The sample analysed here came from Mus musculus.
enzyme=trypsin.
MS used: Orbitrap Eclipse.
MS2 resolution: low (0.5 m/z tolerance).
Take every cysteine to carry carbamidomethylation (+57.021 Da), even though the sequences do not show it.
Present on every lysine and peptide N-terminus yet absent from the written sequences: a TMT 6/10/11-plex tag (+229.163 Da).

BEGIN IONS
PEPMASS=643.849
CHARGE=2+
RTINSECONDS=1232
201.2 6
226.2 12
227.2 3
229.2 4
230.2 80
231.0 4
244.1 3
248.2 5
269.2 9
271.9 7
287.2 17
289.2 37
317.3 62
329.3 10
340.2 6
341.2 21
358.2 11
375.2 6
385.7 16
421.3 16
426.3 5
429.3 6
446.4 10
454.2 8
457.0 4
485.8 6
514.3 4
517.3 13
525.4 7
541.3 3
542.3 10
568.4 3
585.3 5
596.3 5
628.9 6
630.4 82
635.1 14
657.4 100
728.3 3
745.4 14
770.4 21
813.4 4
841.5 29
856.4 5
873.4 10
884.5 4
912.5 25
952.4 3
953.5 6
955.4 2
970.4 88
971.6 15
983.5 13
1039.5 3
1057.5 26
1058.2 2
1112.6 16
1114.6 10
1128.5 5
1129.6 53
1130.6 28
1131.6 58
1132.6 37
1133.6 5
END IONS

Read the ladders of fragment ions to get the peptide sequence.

The 2+ precursor at m/z 643.849 corresponds to a neutral mass of 1285.683 Da.

In the y series, reading runs from the C-terminus and begins at water plus a proton (19.018):
y? 375.2: +356.2 = residues not identified by this step
y? 446.4: +71.2 = A
y? 517.3: +70.9 = A
y? 630.4: +113.1 = L/I
y? 745.4: +115.0 = D
y? 873.4: +128.0 = Q
y? 970.4: +97.0 = P
Last y ion to MH+: 316.3 = S with the terminal +229.16

b ions, from the N-terminus, starting at a proton (1.007):
b1 317.3: +316.3 = S with the terminal +229.16
b3 542.3: +225.0 = perhaps P + Q (order unknown)
b4 657.4: +115.1 = D
b5 770.4: +113.0 = L/I
b6 841.5: +71.1 = A
b7 912.5: +71.0 = A
b8 983.5: +71.0 = A
b9 1112.6: +129.1 = E
Step from the last b ion to MH+ less water: 156.1 = R

The peptide comes out as SPQDLAAAER, calculated mass 1285.683 Da. The ladders do not distinguish L from I.

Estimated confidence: 0.99
Ion assignments:
- y2-NH3, 287.2
- a1, 289.2
- b1, 317.3
- y3-NH3, 358.2
- y3, 375.2
- y4-NH3, 429.3
- y4, 446.4
- y9++, 485.8
- a3, 514.3
- y5, 517.3
- b3-NH3, 525.4
- b3, 542.3
- y6, 630.4
- p-H2O++, 635.1
- b4, 657.4
- y7, 745.4
- b5, 770.4
- b6, 841.5
- y8-NH3, 856.4
- y8, 873.4
- b7, 912.5
- y9-H2O, 952.4
- y9-NH3, 953.5
- y9, 970.4
- y9 M+1, 971.6
- b8, 983.5
- b9, 1112.6